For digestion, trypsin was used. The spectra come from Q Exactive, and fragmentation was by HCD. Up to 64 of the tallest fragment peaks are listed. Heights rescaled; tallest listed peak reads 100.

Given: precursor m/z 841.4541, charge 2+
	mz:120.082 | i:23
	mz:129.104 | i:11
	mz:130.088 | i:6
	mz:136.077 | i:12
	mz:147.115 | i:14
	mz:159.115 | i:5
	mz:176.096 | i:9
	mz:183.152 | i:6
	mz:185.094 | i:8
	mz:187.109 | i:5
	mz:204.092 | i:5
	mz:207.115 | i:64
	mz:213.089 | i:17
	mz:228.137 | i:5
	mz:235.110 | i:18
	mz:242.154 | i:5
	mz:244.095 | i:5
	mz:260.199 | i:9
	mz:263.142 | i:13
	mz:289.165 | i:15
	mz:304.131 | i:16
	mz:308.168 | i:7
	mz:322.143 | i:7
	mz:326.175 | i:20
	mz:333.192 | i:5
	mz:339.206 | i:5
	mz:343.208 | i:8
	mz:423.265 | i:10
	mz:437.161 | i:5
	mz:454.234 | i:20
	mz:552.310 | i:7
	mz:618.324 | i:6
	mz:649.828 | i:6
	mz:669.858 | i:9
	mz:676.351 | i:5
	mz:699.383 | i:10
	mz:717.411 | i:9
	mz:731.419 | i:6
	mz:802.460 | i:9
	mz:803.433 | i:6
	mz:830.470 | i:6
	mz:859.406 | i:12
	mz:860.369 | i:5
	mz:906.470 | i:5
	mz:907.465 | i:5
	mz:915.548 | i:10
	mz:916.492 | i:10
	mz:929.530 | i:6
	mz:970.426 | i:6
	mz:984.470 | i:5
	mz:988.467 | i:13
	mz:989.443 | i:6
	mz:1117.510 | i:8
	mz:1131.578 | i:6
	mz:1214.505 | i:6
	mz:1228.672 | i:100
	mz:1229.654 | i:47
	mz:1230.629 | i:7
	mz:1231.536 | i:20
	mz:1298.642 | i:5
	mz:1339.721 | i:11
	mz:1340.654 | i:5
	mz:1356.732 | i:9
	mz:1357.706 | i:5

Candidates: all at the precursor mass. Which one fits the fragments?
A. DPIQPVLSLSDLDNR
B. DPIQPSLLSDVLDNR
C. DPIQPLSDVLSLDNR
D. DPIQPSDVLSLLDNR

D, namely DPIQPSDVLSLLDNR. Ion matches (b and y): 7 for A, 7 for B, 7 for C and 9 for D.

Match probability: 99%
Assigned peaks:
185.094  a(2)
213.089  b(2)
289.165  y(2)
308.168  b(3)-H2O
326.175  b(3)
339.206  int. PIQ
454.234  b(4)
669.858  y(12)-H2O++
699.383  y(6)-H2O
830.470  y(7)
929.530  y(8)
1131.578  y(10)
1228.672  y(11)
1339.721  y(12)-NH3
1356.732  y(12)